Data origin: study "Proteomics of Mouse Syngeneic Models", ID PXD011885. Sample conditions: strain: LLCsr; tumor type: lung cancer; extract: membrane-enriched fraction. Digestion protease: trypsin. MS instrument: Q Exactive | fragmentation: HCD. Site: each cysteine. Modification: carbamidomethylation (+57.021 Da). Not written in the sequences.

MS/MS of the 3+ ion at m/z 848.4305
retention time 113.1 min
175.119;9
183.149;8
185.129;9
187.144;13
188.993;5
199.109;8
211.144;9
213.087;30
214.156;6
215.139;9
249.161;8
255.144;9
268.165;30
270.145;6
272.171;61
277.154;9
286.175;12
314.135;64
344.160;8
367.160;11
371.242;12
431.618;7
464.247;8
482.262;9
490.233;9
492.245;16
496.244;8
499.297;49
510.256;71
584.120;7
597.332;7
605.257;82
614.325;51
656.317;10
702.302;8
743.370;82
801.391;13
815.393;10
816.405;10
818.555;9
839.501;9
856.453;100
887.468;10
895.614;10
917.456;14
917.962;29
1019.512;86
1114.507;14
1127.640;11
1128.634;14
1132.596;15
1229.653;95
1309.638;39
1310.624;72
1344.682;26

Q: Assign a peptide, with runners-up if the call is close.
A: SIPDTPVPTYQDPLYLEDQVPR
Match probability: 0.99

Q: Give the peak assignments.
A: 856.453 y7, 1229.653 y10, 1019.512 y8, 605.257 PTYQD internal, 743.370 y6, 510.256 y8^2, 314.135 PDT internal, 272.171 y2, 614.325 y5, 499.297 y4, 213.087 PD internal, 917.962 y15^2 iso1, 1344.682 y11, 1132.596 y9, 917.456 y15^2, 371.242 y3, 490.233 PTYQ internal, 255.144 y2-NH3, 175.119 y1, 277.154 LY internal, 211.144 IP internal, 183.149 IP-CO internal, 496.244 b5-H2O, 199.109 TP internal, 249.161 LY-CO internal